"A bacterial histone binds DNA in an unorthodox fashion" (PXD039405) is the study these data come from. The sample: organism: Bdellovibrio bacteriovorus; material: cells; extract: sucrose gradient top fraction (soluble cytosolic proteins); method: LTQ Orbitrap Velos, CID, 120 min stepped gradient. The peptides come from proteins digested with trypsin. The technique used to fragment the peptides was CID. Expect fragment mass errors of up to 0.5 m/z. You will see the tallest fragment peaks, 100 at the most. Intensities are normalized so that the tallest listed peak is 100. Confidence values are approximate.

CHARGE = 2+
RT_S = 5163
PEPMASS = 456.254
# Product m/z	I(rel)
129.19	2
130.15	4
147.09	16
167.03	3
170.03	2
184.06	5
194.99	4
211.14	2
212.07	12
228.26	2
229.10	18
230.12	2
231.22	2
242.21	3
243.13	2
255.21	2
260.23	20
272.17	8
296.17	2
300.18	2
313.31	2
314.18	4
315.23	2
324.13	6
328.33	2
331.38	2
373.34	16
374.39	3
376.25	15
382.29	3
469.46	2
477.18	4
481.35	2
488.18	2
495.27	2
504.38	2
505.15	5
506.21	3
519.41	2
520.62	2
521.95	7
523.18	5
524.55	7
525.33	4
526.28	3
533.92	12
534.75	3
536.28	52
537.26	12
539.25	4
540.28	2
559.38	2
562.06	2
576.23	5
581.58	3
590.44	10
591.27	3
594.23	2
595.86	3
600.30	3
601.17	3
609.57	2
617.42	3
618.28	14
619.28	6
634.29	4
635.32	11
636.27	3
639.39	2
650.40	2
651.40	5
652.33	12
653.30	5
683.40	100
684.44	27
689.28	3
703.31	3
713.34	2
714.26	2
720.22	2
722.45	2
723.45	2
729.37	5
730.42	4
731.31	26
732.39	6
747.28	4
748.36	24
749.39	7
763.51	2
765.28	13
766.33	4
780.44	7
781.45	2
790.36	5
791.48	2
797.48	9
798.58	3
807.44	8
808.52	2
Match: NNFYLIK (prob. 99%)
Modifications: none | Calculated mass: 910.4913 Da | Cleavages seen: 6 of 6 | Residues the ladder does not order: none
Assigned peaks:
mz,ion
147.09,y1
260.23,y2
373.34,y3
536.28,y4
683.40,y5
797.48,y6
229.10,b2
376.25,b3
539.25,b4
652.33,b5
765.28,b6
242.21,y2-H2O
780.44,y6-NH3
212.07,b2-NH3
634.29,b5-H2O
635.32,b5-NH3
748.36,b6-NH3
374.39,y3 M+1
537.26,y4 M+1
540.28,b4 M+1
636.27,b5-NH3 M+1
653.30,b5 M+1
684.44,y5 M+1
749.39,b6-NH3 M+1
766.33,b6 M+1
781.45,y6-NH3 M+1
798.58,y6 M+1